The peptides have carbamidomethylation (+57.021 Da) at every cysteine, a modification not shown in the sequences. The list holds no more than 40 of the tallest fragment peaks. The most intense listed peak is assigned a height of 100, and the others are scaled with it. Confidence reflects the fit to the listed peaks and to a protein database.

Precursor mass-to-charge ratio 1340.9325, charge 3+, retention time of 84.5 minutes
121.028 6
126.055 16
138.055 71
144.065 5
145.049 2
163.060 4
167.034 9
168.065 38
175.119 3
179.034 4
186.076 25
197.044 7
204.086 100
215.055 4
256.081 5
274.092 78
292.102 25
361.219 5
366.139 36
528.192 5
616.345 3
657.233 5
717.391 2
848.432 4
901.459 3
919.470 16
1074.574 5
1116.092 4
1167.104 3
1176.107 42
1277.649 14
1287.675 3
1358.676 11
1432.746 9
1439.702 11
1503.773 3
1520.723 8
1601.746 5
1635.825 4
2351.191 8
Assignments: 175.12 = y1; 361.22 = y3; 616.35 = b5; 717.39 = b6; 848.43 = b7; 919.47 = b8; 1287.68 = b12; 901.46 = b8-H2O; 138.06 = HexNAc fragment oxonium; 144.07 = HexNAc fragment oxonium; 168.07 = HexNAc-2H2O oxonium; 186.08 = HexNAc-H2O oxonium; 204.09 = HexNAc oxonium; 274.09 = NeuAc-H2O oxonium; 292.10 = NeuAc oxonium; 366.14 = HexHexNAc oxonium; 528.19 = Hex2HexNAc oxonium; 657.23 = HexHexNAcNeuAc oxonium; 1074.57 = Y0^2; 1176.11 = Y1^2; 1277.65 = Y2^2; 1358.68 = Y3^2; 1439.70 = Y4^2; 1520.72 = Y5^2; 2351.19 = Y1
Likeliest peptide: KTLSWTMAPSALGVMN(HexNAc3Hex6NeuAc1)VSVR - 90%
PTMs: an N-glycan of composition HexNAc3Hex6NeuAc1 on N16; Calculated monoisotopic mass: 4019.7736 Da; Precursor mass error: +0.5 ppm; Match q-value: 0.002; Precursor neutral mass: 4019.776 Da; Stretches of unproven order: K1-W5, P9-L12, G13-V17, S18-V19

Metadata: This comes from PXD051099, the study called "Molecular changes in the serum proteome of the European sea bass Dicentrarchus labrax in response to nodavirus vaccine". The sample derives from Dicentrarchus labrax. The sample: material: blood serum. The proteins were cleaved with trypsin. Instrument: Orbitrap Exploris 480.